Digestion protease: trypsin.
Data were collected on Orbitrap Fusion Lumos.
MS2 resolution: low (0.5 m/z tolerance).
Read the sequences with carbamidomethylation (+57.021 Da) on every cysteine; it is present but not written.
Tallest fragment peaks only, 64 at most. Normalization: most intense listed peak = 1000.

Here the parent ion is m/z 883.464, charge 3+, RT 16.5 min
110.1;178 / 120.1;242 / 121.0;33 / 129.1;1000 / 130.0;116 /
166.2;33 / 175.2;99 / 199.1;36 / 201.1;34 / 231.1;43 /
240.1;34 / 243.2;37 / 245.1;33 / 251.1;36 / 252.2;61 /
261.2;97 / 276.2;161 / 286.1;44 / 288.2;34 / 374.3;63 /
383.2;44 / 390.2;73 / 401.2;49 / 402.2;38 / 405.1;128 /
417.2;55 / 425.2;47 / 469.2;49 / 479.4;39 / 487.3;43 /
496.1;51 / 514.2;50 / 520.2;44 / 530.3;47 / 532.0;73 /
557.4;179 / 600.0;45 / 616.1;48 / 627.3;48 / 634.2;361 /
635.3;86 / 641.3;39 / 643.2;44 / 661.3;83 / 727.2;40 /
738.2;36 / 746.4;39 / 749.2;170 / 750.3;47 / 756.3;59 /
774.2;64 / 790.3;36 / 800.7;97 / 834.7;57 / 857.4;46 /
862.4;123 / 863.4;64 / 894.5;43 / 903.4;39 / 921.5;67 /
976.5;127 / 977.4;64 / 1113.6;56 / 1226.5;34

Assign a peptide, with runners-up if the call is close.
FKEDSSLELFLLIHNLDSQMLR
Certainty: 99%
Next best: none close

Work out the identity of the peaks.
H immonium 110.1; F immonium 120.1; y1 175.2; b2 276.2; y2 288.2; y3-H2O 401.2; b3 405.1; b4 520.2; y4-NH3 530.3; y9^2 557.4; y5 634.2; y5 iso1 635.3; y11-H2O^2 661.3; y6 749.2; y6 iso1 750.3; b7-NH3 790.3; y13^2 800.7; y7 862.4; y7 iso1 863.4; y15^2 921.5; y8 976.5; y8 iso1 977.4; y10 1226.5

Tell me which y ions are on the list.
y1, y2, y5, y6, y7, y8, y9, y10, y13 and y15.

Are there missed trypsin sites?
1 missed: after K2.